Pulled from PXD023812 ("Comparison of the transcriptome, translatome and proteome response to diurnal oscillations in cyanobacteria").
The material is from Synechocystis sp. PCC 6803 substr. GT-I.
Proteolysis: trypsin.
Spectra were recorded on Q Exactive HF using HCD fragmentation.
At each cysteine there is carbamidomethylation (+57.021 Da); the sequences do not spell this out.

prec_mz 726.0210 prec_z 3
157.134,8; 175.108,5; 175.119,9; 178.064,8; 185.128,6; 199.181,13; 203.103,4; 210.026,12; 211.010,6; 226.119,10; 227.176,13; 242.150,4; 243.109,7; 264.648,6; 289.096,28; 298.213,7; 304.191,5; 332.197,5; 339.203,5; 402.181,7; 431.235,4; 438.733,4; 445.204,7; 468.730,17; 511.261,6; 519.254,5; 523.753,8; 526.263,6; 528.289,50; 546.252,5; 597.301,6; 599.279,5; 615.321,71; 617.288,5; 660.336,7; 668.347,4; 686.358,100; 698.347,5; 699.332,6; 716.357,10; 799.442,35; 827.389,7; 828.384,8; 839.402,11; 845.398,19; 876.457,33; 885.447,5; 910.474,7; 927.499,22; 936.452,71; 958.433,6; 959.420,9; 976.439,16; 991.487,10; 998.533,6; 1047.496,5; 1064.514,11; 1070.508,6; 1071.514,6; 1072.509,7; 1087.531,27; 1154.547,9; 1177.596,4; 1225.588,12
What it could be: {"TTNQTAVEMICQLASPQQR": 0.99}
Modified residues: only the fixed ones
Matched intensity: 63%
Bonds covered: 15 of 18
Organism: Synechocystis sp.
Measured neutral mass: 2175.041 Da
Peak identities:
m/z 686.358: y(6)
m/z 615.321: y(5)
m/z 528.289: y(4)
m/z 799.442: y(7)
m/z 289.096: int(CQ)
m/z 1087.531: y(9)
m/z 927.499: y(8)
m/z 845.398: b(8)
m/z 976.439: b(9)
m/z 716.357: b(7)
m/z 226.119: int(PQ)
m/z 175.119: y(1)
m/z 959.420: b(9)-NH3
m/z 157.134: int(LA-CO)
m/z 910.474: y(8)-NH3
m/z 243.109: int(NQ)
m/z 827.389: b(8)-H2O
m/z 445.204: b(4)
m/z 402.181: int(ICQ)
m/z 1072.509: b(10)-H2O iso1
m/z 1071.514: b(10)-H2O
m/z 511.261: y(4)-NH3
m/z 264.648: y(4)²⁺
m/z 958.433: b(9)-H2O
m/z 699.332: b(7)-NH3
m/z 185.128: int(LA)
m/z 1070.508: y(9)-NH3
m/z 599.279: b(6)-H2O
m/z 617.288: b(6)
m/z 698.347: b(7)-H2O
m/z 175.108: a(2)
m/z 546.252: b(5)
m/z 203.103: b(2)
m/z 668.347: y(6)-H2O
m/z 242.150: int(QL)
m/z 431.235: y(3)
Another precursor seems to contribute: LLAYDPFISQER (2+), giving b(2) 227.176, b(3) 298.213, y(4) 519.254, y(7) 876.457, y(8) 991.487, y(9) 1154.547, y(10) 1225.588